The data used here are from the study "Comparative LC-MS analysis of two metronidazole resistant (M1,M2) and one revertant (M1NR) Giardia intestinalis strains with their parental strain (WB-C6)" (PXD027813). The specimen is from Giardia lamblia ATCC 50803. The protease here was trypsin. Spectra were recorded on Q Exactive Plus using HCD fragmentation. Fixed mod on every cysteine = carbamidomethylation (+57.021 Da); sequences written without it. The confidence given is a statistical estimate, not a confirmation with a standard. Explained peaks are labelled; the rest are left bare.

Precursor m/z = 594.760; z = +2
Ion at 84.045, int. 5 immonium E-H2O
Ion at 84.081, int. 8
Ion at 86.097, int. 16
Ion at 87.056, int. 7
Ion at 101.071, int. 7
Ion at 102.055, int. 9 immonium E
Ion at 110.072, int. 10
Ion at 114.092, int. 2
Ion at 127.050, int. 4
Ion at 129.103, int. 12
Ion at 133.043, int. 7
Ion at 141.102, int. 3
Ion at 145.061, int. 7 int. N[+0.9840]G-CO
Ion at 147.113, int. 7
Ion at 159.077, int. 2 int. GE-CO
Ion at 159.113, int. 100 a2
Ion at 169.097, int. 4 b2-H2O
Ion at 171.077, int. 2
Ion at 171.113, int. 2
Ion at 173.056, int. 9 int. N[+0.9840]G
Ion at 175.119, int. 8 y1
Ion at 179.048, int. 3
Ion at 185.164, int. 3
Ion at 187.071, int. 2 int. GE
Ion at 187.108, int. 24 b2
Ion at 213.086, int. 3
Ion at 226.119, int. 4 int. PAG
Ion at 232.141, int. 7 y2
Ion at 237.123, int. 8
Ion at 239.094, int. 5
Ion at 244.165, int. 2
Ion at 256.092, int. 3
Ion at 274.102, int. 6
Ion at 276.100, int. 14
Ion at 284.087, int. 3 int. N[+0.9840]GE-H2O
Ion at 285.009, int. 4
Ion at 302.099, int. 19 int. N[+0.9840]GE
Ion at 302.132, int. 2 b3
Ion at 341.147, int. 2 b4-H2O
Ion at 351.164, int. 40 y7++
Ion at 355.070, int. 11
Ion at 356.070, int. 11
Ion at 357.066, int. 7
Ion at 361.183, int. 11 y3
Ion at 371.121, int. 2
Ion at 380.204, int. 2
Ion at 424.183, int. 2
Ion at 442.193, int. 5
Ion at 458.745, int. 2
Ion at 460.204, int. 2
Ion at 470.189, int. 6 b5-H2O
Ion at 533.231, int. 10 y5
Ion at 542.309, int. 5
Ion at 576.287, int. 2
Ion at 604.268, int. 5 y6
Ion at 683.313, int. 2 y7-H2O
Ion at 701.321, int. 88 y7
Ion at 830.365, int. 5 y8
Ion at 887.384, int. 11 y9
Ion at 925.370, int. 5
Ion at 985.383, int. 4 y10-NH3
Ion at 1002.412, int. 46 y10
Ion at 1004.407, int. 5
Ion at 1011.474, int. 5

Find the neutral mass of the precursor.
1187.505 Da. Working: subtract the proton mass 1.00728 from the m/z, then multiply by 2.

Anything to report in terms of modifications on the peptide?
Yes (deamidation on N3).

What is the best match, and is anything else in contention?
SVN[+0.9840]GEPAGDEGR - confident

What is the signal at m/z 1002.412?
m/z 1002.412 corresponds to y10, i.e. the last 10 residues (NGEPAGDEGR), charge 1+.